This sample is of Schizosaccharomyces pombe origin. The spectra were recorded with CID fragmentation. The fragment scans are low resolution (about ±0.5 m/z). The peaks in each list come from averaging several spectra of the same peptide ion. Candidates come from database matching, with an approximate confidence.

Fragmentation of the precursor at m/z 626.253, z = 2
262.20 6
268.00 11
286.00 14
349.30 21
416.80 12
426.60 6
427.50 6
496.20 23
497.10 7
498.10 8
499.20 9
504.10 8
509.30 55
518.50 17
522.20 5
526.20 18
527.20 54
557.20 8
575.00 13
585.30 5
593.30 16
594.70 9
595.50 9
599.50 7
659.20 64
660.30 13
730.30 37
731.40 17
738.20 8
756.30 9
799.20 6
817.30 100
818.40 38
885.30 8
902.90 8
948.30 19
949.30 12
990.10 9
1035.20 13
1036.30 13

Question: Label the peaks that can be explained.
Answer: 262.20 y2+, 349.30 y3+, 496.20 y4+, 659.20 y5+, 730.30 y6+, 817.30 y7+, 948.30 y8+, 1035.20 y9+, 518.50 y9++, 522.20 b5+, 593.30 b6+, 756.30 b7+, 990.10 b9+, 799.20 y7-H2O+, 509.30 y9-H2O++, 286.00 b3-H2O+, 504.10 b5-H2O+, 738.20 b7-H2O+, 885.30 b8-H2O+, 497.10 y4+ isotope, 660.30 y5+ isotope, 731.40 y6+ isotope, 818.40 y7+ isotope, 949.30 y8+ isotope

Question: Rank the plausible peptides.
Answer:
#1 DTSMSAYM[Oxidation]SSR - 99%